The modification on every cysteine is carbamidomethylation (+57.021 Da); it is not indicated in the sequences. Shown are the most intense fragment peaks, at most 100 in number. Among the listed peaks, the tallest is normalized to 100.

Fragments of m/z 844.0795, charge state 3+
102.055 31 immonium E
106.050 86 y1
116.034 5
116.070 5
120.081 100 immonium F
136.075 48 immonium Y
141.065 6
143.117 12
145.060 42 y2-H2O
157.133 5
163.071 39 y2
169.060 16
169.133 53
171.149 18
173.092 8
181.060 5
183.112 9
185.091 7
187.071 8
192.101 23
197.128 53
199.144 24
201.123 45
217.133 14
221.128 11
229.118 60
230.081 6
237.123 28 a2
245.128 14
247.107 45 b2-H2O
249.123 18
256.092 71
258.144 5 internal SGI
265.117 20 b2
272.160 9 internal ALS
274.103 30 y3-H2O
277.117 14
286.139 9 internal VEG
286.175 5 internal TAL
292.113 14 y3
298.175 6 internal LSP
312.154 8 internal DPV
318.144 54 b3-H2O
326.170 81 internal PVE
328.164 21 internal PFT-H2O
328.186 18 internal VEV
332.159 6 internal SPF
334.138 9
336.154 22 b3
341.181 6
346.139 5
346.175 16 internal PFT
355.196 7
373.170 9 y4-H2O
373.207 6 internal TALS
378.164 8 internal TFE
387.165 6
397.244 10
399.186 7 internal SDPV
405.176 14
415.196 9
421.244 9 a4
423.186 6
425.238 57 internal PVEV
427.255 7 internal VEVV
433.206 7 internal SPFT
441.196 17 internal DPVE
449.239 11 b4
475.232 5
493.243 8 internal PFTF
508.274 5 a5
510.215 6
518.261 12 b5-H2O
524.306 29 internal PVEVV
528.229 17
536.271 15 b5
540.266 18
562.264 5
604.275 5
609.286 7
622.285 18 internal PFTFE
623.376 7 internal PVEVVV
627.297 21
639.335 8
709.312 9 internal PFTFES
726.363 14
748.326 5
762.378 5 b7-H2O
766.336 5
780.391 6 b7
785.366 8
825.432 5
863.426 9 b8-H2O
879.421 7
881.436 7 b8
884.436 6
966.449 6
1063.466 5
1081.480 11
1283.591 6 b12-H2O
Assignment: YTALSPFTFESGISDPVEVVVEGS
Reliability: strong
Calculated mass: 2529.2163 Da
Cleavages seen: 9 of 23
Precursor neutral mass: 2529.217 Da

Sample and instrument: Taxon: Rattus norvegicus. Sample conditions: method: nanoLC-MS/MS, data-dependent acquisition, label-free. Proteins were subjected to digestion with trypsin.